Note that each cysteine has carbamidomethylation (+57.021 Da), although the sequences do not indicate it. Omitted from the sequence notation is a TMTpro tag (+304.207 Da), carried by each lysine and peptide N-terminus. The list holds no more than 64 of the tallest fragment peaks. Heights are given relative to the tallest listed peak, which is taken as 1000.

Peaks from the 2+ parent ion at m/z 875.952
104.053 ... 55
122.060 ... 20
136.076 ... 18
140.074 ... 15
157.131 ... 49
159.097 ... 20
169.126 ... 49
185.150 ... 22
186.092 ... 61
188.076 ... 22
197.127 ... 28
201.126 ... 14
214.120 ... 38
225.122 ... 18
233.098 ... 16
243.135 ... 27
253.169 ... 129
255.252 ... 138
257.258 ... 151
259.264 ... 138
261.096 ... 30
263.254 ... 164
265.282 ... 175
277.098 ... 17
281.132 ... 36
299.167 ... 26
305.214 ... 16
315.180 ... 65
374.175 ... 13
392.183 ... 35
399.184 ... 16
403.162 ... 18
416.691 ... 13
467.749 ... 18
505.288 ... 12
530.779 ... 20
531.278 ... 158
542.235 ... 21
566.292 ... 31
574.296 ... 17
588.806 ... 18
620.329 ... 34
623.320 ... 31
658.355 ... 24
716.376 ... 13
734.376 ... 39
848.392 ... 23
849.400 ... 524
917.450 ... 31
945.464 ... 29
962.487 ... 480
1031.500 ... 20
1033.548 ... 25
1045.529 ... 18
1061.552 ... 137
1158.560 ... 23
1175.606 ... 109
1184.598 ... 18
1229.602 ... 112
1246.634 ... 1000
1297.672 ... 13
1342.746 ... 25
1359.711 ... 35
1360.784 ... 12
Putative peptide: NNSNDIVNAIMEL
Est. probability: 0.99
Theoretical neutral mass: 1749.8892 Da
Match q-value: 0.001
Specificity: one end was not made by the enzyme
Order not shown by the fragments: N1-S3, M11-L13
Matched peaks: [(392.183, "y3"), (620.329, "b3"), (734.376, "b4"), (849.400, "b5"), (962.487, "b6"), (1061.552, "b7"), (1175.606, "b8"), (1246.634, "b9"), (1359.711, "b10"), (243.135, "y2-H2O"), (374.175, "y3-H2O"), (716.376, "b4-H2O"), (945.464, "b6-NH3"), (1158.560, "b8-NH3"), (1229.602, "b9-NH3"), (214.120, "VN internal"), (104.053, "M immonium"), (305.214, "cleaved tag")]

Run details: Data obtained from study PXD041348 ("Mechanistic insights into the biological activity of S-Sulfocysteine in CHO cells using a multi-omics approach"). Material from Cricetulus griseus was analysed. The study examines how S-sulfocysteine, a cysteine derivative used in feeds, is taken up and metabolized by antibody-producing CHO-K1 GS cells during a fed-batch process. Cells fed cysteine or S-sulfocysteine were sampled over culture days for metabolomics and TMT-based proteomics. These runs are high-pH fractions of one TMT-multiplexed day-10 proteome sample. Conditions of this sample: run type: fraction series; strain: CHO-K1 GS; material: cells; extract: tryptic peptides, high pH reversed-phase fraction; fraction: fraction 2. Proteins were cut into peptides with trypsin. Instrument | timsTOF Pro.